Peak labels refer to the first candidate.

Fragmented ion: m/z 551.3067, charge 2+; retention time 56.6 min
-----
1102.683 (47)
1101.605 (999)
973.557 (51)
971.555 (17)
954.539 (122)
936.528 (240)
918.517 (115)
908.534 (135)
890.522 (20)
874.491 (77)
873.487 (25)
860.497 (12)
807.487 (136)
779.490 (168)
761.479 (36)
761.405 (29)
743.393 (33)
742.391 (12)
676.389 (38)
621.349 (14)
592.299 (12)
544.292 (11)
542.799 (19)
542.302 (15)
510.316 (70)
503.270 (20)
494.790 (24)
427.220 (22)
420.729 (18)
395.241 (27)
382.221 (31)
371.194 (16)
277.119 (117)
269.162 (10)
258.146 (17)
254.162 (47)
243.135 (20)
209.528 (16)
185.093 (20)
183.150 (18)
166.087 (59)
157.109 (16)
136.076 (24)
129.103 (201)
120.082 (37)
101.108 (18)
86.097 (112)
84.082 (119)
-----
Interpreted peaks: 166.09 y1 +F, 592.30 y5, 254.16 b2 +RP, 382.22 b3 +Q, 510.32 b4 +K, 807.49 b7 +PSL, 936.53 b8 +E, 277.12 y2-H2O, 676.39 b6-H2O, 395.24 b7-H2O^2+, 918.52 b8-H2O, 779.49 a7, 908.53 a8, 542.30 precursor-H2O^2+, 542.80 precursor-NH3^2+, 1101.61 precursor, 427.22 internal PSLE, 84.08 immonium K-NH3, 86.10 immonium L/I, 101.11 immonium K, 120.08 immonium F
Putative IDs:
1. RPQKPSLEF, almost certain
PTMs: none; Formula: C50H80N14O14; Theoretical neutral mass: 1100.5978 Da; Share of listed intensity explained: 73%; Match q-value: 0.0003; Order not shown by the fragments: R1-P2, P5-L7

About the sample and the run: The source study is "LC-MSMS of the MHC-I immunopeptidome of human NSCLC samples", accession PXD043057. This sample is of Homo sapiens origin. Sample conditions: material: lung tumor tissue; clinical group: non-small cell lung carcinoma; extract: MHC class I immunoprecipitation (W6/32), eluted peptides. The experiment did not involve protease digestion of the sample. MS instrument: orbitrap.